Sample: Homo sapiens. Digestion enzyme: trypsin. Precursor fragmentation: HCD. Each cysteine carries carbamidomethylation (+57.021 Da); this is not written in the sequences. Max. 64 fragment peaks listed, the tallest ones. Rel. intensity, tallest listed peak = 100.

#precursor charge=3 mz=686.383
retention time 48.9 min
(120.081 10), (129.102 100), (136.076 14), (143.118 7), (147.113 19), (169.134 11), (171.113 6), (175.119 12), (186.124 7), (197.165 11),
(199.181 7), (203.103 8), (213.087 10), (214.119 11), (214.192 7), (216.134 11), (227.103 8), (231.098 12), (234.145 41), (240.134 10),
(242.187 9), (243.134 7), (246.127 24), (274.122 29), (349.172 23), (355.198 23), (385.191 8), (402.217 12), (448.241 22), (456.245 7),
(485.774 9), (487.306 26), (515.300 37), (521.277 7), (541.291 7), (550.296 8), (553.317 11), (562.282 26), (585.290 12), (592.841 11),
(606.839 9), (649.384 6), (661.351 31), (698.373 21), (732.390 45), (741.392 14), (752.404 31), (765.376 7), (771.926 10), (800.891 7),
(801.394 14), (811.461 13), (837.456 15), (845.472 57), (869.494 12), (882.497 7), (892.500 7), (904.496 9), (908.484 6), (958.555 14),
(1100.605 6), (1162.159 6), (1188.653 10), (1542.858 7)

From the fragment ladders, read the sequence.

Precursor neutral mass is 2056.127 Da (m/z 686.383, charge state 3+).

Here is the y series, read from the C-terminus and starting from water plus a proton (19.018):
y1 147.113: +128.095 = K
y2 234.145: +87.032 = S
y3 349.172: +115.027 = D
y4 448.241: +99.069 = V
y5 562.282: +114.041 = N
y6 661.351: +99.069 = V
y7 732.390: +71.039 = A
y8 845.472: +113.082 = L/I
y9 958.555: +113.083 = L/I
y11 1188.653: +230.098 = a mass that would fit E + T, or M + V
y(n) 1542.858: +354.205 = residues left unassigned
End of the y ladder to MH+: 514.28 = residues left unassigned

From the N-terminus, the b series, with one proton (1.007) as its origin:
b2 242.187: +241.180 = a mass that would fit K + L/I
b3 402.217: +160.030 = C(+57.02)
b4 515.300: +113.083 = L/I
b6 741.392: +226.092 = a mass that would fit E + P
b7 869.494: +128.102 = K

These singly charged ions give only part of the sequence: [gap 241.180]CL[gap 226.092]K[gap 230.098]LLAVNVDSK. Each L may be isoleucine.

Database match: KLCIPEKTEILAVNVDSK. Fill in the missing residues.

241.180: KL, 241.179 by calculation
226.092: PE, 226.095 by calculation
230.098: TE, 230.090 by calculation
The peptide's calculated mass is 2056.124 Da.

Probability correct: 99%
Fragment annotation:
* 129.10 = y1-H2O
* 143.12 = internal AV-CO
* 147.11 = y1
* 171.11 = internal AV
* 186.12 = internal VN-CO
* 203.10 = internal TE-CO
* 213.09 = internal TE-H2O
* 214.12 = internal VN
* 214.19 = a2
* 216.13 = y2-H2O
* 227.10 = internal PE
* 231.10 = internal TE
* 234.15 = y2
* 242.19 = b2
* 243.13 = internal EI
* 246.13 = internal LC-CO
* 274.12 = internal LC
* 349.17 = y3
* 355.20 = internal PEK
* 385.19 = b3-NH3
* 402.22 = b3
* 448.24 = y4
* 456.25 = internal PEKT
* 485.77 = b8 2+
* 487.31 = a4
* 515.30 = b4
* 541.29 = b9-H2O 2+
* 550.30 = b9 2+
* 562.28 = y5
* 585.29 = internal PEKTE
* 606.84 = b10 2+
* 661.35 = y6
* 698.37 = internal PEKTEI
* 732.39 = y7
* 741.39 = b6
* 771.93 = y14 2+
* 845.47 = y8
* 869.49 = b7
* 908.48 = y16 2+
* 958.56 = y9
* 1188.65 = y11
* 1542.86 = y14